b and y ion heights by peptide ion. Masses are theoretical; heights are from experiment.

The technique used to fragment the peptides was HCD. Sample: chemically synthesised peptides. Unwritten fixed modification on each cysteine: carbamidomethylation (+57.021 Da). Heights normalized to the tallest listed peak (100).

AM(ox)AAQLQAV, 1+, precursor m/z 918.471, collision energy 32
BEGIN PEAKS
118.086 4 (y1)
219.080 62 (b2)
290.117 100 (b3)
317.182 8 (y3)
361.154 63 (b4)
430.266 4 (y4)
489.213 53 (b5)
558.325 4 (y5)
602.297 44 (b6)
730.355 14 (b7)
801.392 9 (b8)
END PEAKS

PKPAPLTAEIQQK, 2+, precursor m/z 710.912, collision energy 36
BEGIN PEAKS
147.113 9 (y1)
226.155 76 (b2)
275.171 16 (y2)
323.208 3 (b3)
394.245 3 (b4)
403.230 18 (y3)
514.293 53 (y9^2+)
516.314 37 (y4)
598.338 6 (y11^2+)
645.357 24 (y5)
662.385 13 (y12^2+)
716.394 35 (y6)
817.441 82 (y7)
905.509 6 (b9)
930.525 26 (y8)
1018.593 3 (b10)
1027.578 100 (y9)
1098.615 18 (y10)
1146.652 2 (b11)
1195.668 75 (y11)
END PEAKS

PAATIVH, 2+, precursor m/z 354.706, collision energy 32
BEGIN PEAKS
156.077 100 (y1)
169.097 18 (b2)
240.134 12 (b3)
255.145 40 (y2)
341.182 13 (b4)
368.229 4 (y3)
454.266 5 (b5)
469.277 8 (y4)
540.314 18 (y5)
611.351 20 (y6)
END PEAKS

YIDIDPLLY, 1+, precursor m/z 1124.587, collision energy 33
BEGIN PEAKS
182.081 4 (y1)
277.155 48 (b2)
295.165 44 (y2)
392.182 100 (b3)
408.249 5 (y3)
505.302 73 (y4)
620.293 36 (b5)
717.345 25 (b6)
830.429 39 (b7)
943.513 13 (b8)
END PEAKS

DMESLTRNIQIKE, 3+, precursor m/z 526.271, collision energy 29
BEGIN PEAKS
148.060 8 (y1)
247.075 19 (b2)
276.155 16 (y2)
376.117 5 (b3)
389.239 6 (y3)
450.767 3 (y7^2+)
463.149 1 (b4)
501.291 11 (y8^2+)
517.298 5 (y4)
557.833 11 (y9^2+)
601.349 57 (y10^2+)
665.870 100 (y11^2+)
731.390 2 (y12^2+)
744.425 1 (y6)
947.425 1 (b8)
END PEAKS

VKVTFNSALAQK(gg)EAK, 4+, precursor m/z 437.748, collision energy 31
BEGIN PEAKS
147.113 30 (y1)
218.150 37 (y2)
228.171 18 (b2)
295.169 2 (y4^2+)
327.239 8 (b3)
345.203 6 (b6^2+)
347.193 19 (y3)
359.198 8 (y5^2+)
388.719 5 (b7^2+)
394.717 25 (y6^2+)
424.237 3 (b8^2+)
428.287 13 (b4)
451.259 29 (y7^2+)
486.777 10 (y8^2+)
530.293 9 (y9^2+)
575.355 11 (b5)
587.315 3 (y10^2+)
589.330 63 (y4)
689.398 9 (b6)
717.389 47 (y5)
776.430 7 (b7)
788.426 100 (y6)
847.467 9 (b8)
901.510 23 (y7)
972.547 5 (y8)
1059.579 2 (y9)
END PEAKS

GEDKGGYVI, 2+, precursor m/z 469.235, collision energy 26
BEGIN PEAKS
132.102 86 (y1)
187.071 8 (b2)
231.170 12 (y2)
302.098 1 (b3)
354.153 2 (b7^2+)
403.688 2 (b8^2+)
430.193 4 (b4)
487.215 2 (b5)
544.236 6 (b6)
636.372 2 (y6)
707.299 100 (b7)
751.398 19 (y7)
806.368 98 (b8)
END PEAKS

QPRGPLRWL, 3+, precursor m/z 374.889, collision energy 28
BEGIN PEAKS
132.102 28 (y1)
318.181 8 (y2)
342.713 8 (y5^2+)
403.243 15 (b7^2+)
449.275 8 (y7^2+)
474.282 100 (y3)
496.283 10 (b8^2+)
497.801 64 (y8^2+)
587.366 77 (y4)
649.378 8 (b6)
684.419 15 (y5)
741.441 13 (y6)
END PEAKS